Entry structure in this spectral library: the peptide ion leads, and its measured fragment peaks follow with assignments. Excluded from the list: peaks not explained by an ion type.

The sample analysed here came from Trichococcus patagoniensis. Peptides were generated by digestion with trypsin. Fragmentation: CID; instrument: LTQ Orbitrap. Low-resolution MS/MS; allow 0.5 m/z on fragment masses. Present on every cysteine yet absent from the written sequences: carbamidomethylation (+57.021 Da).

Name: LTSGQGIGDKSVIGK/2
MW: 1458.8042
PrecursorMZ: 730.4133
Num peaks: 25
317.3 15 y3
487.3 9 b5 or y10²⁺
503.3 8 y5
580.0 23 y12²⁺
623.2 96 y13²⁺
631.4 30 y6
639.4 16 b7-H2O
657.3 20 b7
673.9 38 y14²⁺
721.5 100 precursor-H2O²⁺
746.3 8 y7
803.4 82 y8
804.4 13 y8+i
829.1 26 b9
916.5 20 y9
973.4 63 y10
974.5 11 y10+i
1125.4 16 b12-H2O
1143.4 54 b12
1144.3 9 b12+i
1158.3 9 y12
1245.5 25 y13
1256.4 81 b13
1257.5 20 b13+i
1313.4 13 b14
ID confidence: 99%

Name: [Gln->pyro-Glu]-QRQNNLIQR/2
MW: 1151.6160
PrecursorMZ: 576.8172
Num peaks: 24
175.2 13 y1
251.0 16 b2-NH3
268.1 35 b2
286.0 23 y2-NH3
303.2 27 y2
312.6 13 b5²⁺
396.1 7 b3
416.2 36 y3
529.4 19 y4
568.0 100 precursor-H2O²⁺
607.1 19 b5-NH3
624.2 19 b5
626.3 8 y5-NH3
643.3 19 y5
737.2 57 b6
740.5 8 y6-NH3
757.4 22 y6
833.4 11 b7-NH3
850.3 99 b7
851.3 13 b7+i
885.3 23 y7
950.4 15 a8
978.4 78 b8
979.4 8 b8+i
ID confidence: 99%

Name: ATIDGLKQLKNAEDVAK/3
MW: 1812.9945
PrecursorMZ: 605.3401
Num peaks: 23
317.2 9 y3
510.5 8 y14³⁺
548.0 75 y15³⁺
553.2 7 b6-H2O
558.3 9 y10²⁺
561.3 7 y5
581.8 35 y16³⁺
591.8 6 b11²⁺
622.3 10 y11²⁺
632.3 9 y6
679.0 6 y12²⁺
699.1 9 b7 or y13-NH3²⁺
707.3 63 y13²⁺
746.2 50 y7
747.2 11 y7+i
749.2 31 b14²⁺
764.8 91 y14²⁺
821.3 100 y15²⁺
834.3 8 b16²⁺
872.1 7 y16²⁺
874.3 9 y8
940.3 21 b9
941.4 6 b9+i
ID confidence: 99%

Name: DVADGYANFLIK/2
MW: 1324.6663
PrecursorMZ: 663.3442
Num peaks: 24
214.9 22 b2
285.9 9 b3
401.1 14 b4
439.9 4 b5-H2O
457.9 6 b5
520.2 7 y4
547.2 15 y10-H2O²⁺
556.2 54 y10²⁺
593.0 8 a6
603.0 15 b6-H2O
621.1 56 b6
634.2 21 y5
654.3 18 precursor-H2O²⁺
692.2 15 b7
705.4 84 y6
789.1 6 b8-NH3
806.1 14 b8
868.3 20 y7
925.3 80 y8
953.1 7 b9
1040.3 61 y9
1066.1 30 b10
1111.3 100 y10
1179.2 66 b11
ID confidence: 99%

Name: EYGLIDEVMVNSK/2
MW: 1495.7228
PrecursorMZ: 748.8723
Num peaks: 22
275.0 4 b2-H2O
348.1 22 y3
434.9 4 a4
447.2 18 y4
463.1 8 b4
557.9 25 b5-H2O
576.0 18 b5
578.2 38 y5
602.6 4 y11²⁺
673.2 4 b6-H2O
677.2 17 y6
691.2 4 b6
806.1 15 y7
820.2 5 b7
903.3 5 y8-H2O
919.1 20 b8
921.2 92 y8
1034.4 100 y9
1050.2 13 b9
1147.2 5 y10
1204.3 28 y11
1263.3 6 b11
ID confidence: 99%